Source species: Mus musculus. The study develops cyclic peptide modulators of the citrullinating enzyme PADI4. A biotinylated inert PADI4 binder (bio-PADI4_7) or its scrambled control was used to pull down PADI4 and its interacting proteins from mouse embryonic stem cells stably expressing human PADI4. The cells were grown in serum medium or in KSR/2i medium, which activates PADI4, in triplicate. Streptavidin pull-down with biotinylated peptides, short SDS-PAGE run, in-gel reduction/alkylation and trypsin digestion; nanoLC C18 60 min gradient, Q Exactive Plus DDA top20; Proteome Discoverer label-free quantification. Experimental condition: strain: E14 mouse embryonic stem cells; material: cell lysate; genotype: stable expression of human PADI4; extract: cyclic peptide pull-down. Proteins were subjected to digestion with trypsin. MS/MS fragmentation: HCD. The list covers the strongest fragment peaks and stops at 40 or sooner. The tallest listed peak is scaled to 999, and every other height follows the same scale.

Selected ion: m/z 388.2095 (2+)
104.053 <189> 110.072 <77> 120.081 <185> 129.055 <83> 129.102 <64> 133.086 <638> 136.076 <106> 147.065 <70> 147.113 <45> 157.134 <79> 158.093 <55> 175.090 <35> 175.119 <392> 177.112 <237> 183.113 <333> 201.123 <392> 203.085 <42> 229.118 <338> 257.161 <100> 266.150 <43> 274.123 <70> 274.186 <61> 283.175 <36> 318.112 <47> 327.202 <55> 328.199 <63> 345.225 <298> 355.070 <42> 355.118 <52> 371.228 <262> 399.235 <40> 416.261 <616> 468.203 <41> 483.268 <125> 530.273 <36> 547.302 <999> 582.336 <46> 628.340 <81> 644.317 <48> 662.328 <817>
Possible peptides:
1) LDMAAVR (99%)
PTMs: none; Molecular formula: C32H58N10O10S; Theoretical neutral mass: 774.4058 Da; Backbone bonds with an ion: 6 of 6; Order not fixed by the main ion series: none
Annotated peaks: y1 175.119; y2 274.186; y3 345.225; y4 416.261; y5 547.302; y6 662.328; b2 229.118; y1-NH3 158.093; y2-NH3 257.161; y3-NH3 328.199; y4-NH3 399.235; y5-NH3 530.273; y6-H2O 644.317; a2 201.123; int. MA-CO 175.090; int. MA 203.085; int. MAA 274.123; int. DMA 318.112; imm M 104.053